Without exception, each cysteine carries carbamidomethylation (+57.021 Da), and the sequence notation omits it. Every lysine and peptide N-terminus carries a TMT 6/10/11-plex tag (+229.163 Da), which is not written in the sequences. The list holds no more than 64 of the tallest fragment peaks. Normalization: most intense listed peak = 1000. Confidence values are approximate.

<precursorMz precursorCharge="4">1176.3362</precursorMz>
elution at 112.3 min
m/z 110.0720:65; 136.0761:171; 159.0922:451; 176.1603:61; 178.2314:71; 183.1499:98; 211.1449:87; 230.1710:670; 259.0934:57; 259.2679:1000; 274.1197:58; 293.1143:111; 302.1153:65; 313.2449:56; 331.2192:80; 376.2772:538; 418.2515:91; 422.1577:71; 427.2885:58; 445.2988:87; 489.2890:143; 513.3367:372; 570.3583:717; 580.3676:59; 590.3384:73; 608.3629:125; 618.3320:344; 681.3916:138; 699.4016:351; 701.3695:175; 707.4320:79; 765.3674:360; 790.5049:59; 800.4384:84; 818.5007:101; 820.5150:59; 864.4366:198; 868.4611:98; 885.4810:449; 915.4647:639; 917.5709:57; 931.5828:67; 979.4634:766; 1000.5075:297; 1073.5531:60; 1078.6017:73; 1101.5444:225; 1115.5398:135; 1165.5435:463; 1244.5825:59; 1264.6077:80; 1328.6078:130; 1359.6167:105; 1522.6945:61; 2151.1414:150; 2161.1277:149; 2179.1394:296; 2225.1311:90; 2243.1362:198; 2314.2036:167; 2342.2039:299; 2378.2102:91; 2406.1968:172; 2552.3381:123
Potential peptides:
  TSAEM[+15.9949]VN[+0.9840]WYEELVSKYPIISIEDGLDEN[+0.9840]DWEGHK (prob. 98%)
Molecular formula: C202[13C]12H320N43[15N]3O70S
Calculated monoisotopic mass: 4701.2929 Da
Precursor mass error: +4.9 ppm
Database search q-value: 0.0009
Source protein: Enolase (eno, A0A0D1KBI9)
Species: Bacillus subtilis
Precursor neutral mass: 4701.316 Da
Interpreted peaks: 110.07 imm. H; 136.08 imm. Y; 159.09 imm. W; 183.15 int. PI-CO; 211.14 int. PI; 230.17 intact tag; 259.09 int. EE; 274.12 int. N[+0.9840]W-CO; 293.11 int. YE; 302.12 int. N[+0.9840]W; 331.22 b1; 376.28 y1; 418.25 b2; 422.16 int. YEE; 427.29 int. SK-H2O; 445.30 int. SK; 489.29 b3; 513.34 y2; 570.36 y3; 590.34 a4; 608.36 int. SKY; 618.33 b4; 681.39 y4-H2O; 699.40 y4; 701.37 b5-CH4SO; 707.43 int. VSKY; 765.37 b5; 800.44 b6-CH4SO; 864.44 b6; 868.46 y5-NH3; 885.48 y5; 915.46 b7-CH4SO; 979.46 b7; 1000.51 y6; 1101.54 b8-CH4SO; 1115.54 y7; 1165.54 b8; 1244.58 y8; 1264.61 b9-CH4SO; 1328.61 b9; 1359.62 y9; 1522.69 b11-CH4SO; 2179.14 b15-CH4SO; 2225.13 b15-H2O; 2243.14 b15; 2342.20 b16-CH4SO; 2378.21 a16; 2406.20 b16; 2552.34 b18-CH4SO

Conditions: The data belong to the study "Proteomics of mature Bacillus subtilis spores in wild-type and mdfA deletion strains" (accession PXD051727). Derived from Bacillus subtilis PY79. Spores lysed in 8 M urea, reduced with TCEP, alkylated with chloroacetamide, digested with LysC and trypsin, C18 desalted, TMT10plex labelled, high-pH reversed-phase fractionated into 8 fractions; nano-UPLC C18 with Orbitrap Fusion Lumos HCD data-dependent acquisition. The sample: strain: PY79; material: mature spores; extract: high pH reversed-phase peptide fraction; fraction: 6. The proteins had been digested by trypsin.